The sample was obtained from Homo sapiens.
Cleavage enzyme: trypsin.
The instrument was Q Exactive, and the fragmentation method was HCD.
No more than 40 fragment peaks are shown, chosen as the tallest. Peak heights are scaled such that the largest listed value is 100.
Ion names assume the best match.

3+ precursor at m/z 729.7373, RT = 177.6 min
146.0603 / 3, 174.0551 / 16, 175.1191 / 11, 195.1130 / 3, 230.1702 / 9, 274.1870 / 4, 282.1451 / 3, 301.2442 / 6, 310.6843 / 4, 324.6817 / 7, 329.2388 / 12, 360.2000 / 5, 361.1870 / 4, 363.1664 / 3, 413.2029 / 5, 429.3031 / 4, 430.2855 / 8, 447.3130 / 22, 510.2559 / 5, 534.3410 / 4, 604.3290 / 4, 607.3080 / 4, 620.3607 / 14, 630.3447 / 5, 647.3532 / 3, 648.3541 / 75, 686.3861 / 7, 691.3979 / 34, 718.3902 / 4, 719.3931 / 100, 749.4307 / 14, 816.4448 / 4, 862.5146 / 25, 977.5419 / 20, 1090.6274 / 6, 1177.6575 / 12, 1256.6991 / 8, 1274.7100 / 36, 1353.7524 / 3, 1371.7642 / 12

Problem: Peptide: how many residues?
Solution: 17 amino acid residues.

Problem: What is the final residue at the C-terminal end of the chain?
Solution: Arginine, symbol R.

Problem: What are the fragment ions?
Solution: 175.1191 y1, 274.1870 y2, 534.3410 y4, 749.4307 y6, 862.5146 y7, 977.5419 y8, 1090.6274 y9, 1177.6575 y10, 1274.7100 y11, 1371.7642 y12, 686.3861 y12^2+, 329.2388 b1, 430.2855 b2, 648.3541 b3, 719.3931 b4, 816.4448 b5, 1256.6991 y11-H2O, 1353.7524 y12-H2O, 630.3447 b3-H2O, 301.2442 a1, 620.3607 a3, 691.3979 a4, 195.1130 internal PP, 282.1451 internal PPS, 363.1664 internal TNF, 413.2029 internal PSID, 510.2559 internal PPSID, 607.3080 internal PPPSID, 230.1702 tag ion

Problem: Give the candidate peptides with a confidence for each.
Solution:
- (+229.16)-VTW(+31.99)APPPSIDLTNFLVR (prob. 90%)

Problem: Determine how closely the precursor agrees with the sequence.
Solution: Against the calculated m/z of 729.7386, the error is -1.7 ppm.

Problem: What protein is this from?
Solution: Fibronectin (FN1, P02751), residues 1376 to 1392.